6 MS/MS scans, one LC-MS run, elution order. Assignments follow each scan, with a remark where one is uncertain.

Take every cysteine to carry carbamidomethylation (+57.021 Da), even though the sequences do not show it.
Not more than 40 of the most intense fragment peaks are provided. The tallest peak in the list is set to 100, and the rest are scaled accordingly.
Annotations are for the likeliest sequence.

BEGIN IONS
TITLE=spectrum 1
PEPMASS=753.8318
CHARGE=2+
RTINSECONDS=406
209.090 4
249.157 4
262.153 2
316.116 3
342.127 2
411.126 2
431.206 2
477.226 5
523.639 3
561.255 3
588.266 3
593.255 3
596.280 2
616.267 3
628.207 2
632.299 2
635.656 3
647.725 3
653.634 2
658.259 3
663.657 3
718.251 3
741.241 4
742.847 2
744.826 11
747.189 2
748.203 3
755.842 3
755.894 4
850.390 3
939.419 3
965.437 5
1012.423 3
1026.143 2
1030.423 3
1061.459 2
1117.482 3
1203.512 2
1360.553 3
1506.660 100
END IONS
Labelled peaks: y4 at 477.226, y10(2+) at 596.280, b3 at 316.116, b6 at 658.259, b9 at 1030.423, b10 at 1117.482, b12 at 1360.553, y9-NH3 at 1061.459, b9-H2O at 1012.423, prec-H2O(2+) at 744.826, prec at 1506.660
Best match: EDALNDTRDSENK (highly likely, 90%)

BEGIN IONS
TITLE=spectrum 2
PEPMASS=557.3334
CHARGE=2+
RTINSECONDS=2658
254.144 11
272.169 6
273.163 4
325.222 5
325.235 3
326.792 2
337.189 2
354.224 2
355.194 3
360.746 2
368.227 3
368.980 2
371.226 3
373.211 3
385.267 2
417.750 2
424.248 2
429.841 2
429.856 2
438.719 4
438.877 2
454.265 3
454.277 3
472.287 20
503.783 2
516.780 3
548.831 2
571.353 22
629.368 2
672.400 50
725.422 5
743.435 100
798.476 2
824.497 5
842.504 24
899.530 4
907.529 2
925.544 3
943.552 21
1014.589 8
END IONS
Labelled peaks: y2 at 272.169, y5 at 571.353, b7 at 743.435, b8 at 842.504, b7-H2O at 725.422, b8-H2O at 824.497, prec-NH3(2+) at 548.831
Best match: LSQTLSLVPR (about even, 60%); else LSQLTSLVPR (less likely, 5%)
These differ by one swap of neighbours.

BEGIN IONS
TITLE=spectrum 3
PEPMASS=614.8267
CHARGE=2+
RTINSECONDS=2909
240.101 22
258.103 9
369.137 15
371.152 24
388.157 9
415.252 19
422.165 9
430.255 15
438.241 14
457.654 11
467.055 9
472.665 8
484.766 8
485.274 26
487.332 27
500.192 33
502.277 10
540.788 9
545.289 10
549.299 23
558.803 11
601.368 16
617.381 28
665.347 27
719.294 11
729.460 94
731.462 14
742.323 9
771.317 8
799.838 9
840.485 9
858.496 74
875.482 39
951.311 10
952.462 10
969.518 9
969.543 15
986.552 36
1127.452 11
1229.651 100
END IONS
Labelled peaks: y4 at 487.332, y6 at 729.460, y7 at 858.496, y8 at 986.552, b3 at 371.152, b4 at 500.192, b6 at 742.323, y7-H2O at 840.485, y8-NH3 at 969.543, y8-NH3(2+) at 485.274, y9-H2O(2+) at 549.299
Best match: [Acetyl]-AEQELEALRK (highly likely, 90%)

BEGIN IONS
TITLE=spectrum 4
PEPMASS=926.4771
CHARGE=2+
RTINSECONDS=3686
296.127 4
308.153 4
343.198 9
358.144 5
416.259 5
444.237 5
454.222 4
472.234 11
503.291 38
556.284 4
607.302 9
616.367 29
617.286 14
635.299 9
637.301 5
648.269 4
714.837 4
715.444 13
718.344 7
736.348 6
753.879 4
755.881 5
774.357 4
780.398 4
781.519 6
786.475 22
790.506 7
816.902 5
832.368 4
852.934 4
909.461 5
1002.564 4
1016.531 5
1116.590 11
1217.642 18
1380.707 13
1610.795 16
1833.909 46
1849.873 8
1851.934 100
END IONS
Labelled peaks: y3 at 416.259, y4 at 503.291, y5 at 616.367, y6 at 715.444, y7 at 786.475, y9 at 1002.564, y10 at 1116.590, y11 at 1217.642, y12 at 1380.707, y14 at 1610.795, b3 at 343.198, b4 at 472.234, b5 at 635.299, b6 at 736.348, b4-H2O at 454.222, b5-H2O at 617.286, b6-H2O at 718.344, b7-H2O at 832.368, a5 at 607.302, prec at 1851.934
Best match: LQTEYTNSEAVISQLR (almost certain, 99%)

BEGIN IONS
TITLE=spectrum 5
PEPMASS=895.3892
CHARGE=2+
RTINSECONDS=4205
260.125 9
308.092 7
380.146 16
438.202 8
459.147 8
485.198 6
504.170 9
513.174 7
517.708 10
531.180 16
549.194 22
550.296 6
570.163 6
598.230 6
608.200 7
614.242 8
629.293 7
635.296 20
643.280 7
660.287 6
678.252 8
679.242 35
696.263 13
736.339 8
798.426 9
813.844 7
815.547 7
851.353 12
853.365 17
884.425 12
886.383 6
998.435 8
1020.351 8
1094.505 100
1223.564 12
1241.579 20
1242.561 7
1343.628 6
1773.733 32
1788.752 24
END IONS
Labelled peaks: y5 at 635.296, y6 at 736.339, y9 at 1094.505, y10 at 1241.579, b5 at 549.194, b6 at 696.263, y10-H2O at 1223.564, y14-NH3(2+) at 851.353, b5-CH4SO at 485.198, b5-H2O at 531.180, b6-H2O at 678.252, b6-NH3 at 679.242, prec-H2O(2+) at 886.383
Best match: ADM[Oxidation]NTFPNFTFEDPK (highly likely, 90%)

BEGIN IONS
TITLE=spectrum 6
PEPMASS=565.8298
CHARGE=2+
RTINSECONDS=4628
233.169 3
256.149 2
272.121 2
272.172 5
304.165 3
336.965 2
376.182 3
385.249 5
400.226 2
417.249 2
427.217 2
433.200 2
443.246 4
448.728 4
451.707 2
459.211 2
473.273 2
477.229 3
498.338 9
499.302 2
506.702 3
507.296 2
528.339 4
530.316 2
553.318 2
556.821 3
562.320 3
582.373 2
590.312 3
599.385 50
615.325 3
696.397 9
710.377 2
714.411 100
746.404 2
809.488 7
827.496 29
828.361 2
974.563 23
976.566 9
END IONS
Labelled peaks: y2 at 272.172, y3 at 385.249, y4 at 498.338, y5 at 599.385, y6 at 714.411, y7 at 827.496, y8 at 974.563, b3 at 304.165, b4 at 417.249, b7 at 746.404, y6-H2O at 696.397, y7-H2O at 809.488, prec-H2O(2+) at 556.821, int LDTI at 443.246, int FLDT at 477.229
Best match: GVFLDTILPR (almost certain, 99%)

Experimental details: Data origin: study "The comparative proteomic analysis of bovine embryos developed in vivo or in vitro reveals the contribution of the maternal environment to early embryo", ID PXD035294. The sample was obtained from Bos taurus. Digestion of the proteins employed trypsin. Acquisition instrument: timsTOF.